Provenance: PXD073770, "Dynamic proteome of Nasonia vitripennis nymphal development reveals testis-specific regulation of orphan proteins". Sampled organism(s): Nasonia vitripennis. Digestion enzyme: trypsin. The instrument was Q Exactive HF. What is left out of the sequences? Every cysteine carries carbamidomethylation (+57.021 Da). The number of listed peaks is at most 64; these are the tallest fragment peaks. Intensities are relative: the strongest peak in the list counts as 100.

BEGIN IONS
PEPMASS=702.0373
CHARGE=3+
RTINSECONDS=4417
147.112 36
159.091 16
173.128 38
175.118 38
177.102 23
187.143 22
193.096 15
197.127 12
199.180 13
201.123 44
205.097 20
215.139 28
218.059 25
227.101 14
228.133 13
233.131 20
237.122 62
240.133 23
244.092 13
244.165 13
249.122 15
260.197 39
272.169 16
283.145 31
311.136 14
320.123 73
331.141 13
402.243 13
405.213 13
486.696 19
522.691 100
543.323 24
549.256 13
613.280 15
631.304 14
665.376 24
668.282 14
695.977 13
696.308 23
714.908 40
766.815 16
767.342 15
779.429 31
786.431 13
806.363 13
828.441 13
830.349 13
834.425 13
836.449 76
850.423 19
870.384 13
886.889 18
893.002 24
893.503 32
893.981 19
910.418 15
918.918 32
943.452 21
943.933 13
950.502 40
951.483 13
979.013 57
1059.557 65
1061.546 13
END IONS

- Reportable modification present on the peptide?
  Negative.

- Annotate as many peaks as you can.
  836.449 (y14++), 320.123 (b3+), 979.013 (y17++), 714.908 (y12++), 950.502 (y16++), 260.197 (y2+), 147.112 (y1+), 893.503 (y15++ M+1), 779.429 (y13++), 893.002 (y15++), 665.376 (y11++), 177.102 (a2+), 205.097 (b2+)

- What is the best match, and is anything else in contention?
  {"FGDLNEVQAREEILTEIK": "99%"}

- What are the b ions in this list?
  b2 and b3.

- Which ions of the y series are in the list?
  y1, y2, y11, y12, y13, y14, y15, y16 and y17.

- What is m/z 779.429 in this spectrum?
  At m/z 779.429 the ion is y13++, which denotes the last 13 residues (EVQAREEILTEIK), charge 2+.

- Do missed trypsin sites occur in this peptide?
  1, namely after R10.